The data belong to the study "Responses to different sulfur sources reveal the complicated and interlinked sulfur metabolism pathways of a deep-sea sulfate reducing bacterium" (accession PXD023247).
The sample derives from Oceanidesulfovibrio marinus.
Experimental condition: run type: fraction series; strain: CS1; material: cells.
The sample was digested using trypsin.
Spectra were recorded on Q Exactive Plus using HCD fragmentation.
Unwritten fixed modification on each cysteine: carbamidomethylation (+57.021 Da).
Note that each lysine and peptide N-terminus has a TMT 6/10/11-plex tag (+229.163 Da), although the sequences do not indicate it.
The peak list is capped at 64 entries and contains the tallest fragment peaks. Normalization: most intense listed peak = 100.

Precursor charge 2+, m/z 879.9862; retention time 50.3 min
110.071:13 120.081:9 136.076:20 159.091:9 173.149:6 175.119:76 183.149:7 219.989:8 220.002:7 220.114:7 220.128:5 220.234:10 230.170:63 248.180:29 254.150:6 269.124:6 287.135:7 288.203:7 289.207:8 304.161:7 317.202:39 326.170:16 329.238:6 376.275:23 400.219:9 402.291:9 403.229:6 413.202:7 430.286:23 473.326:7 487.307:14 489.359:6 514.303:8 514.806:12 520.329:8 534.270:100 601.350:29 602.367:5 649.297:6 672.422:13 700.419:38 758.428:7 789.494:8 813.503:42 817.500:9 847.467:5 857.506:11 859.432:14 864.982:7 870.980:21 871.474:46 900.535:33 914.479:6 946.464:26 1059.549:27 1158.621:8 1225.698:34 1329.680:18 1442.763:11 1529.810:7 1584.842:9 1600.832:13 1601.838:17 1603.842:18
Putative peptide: SLGNVISPLDMVER
Confidence in the match: very high
Other contenders: n/a
Modifications: only the fixed ones | Calculated mass: 1757.9549 Da | Bonds covered: 12 of 13 | Protein match: Methionine--tRNA ligase (metG, A0ABX6NAD1) | Location: 300-313 | Protein's organism: Oceanidesulfovibrio marinus
Identified fragments: 534.270 y4 | 175.119 y1 | 230.170 intact tag | 871.474 parent-NH3(2+) | 813.503 b6 | 317.202 b1 | 700.419 b5 | 1225.698 b10 | 900.535 b7 | 601.350 b4 | 1059.549 y9 | 946.464 y8 | 430.286 b2 | 870.980 parent-H2O(2+) | 1329.680 y12 | 326.170 internal-PLD | 487.307 b3 | 859.432 y7 | 672.422 a5 | 1442.763 y13 | 402.291 a2 | 1584.842 b13 | 289.207 a1 | 1158.621 y10 | 287.135 y2-NH3 | 413.202 internal-SPLD | 304.161 y2 | 403.229 y3 | 649.297 y5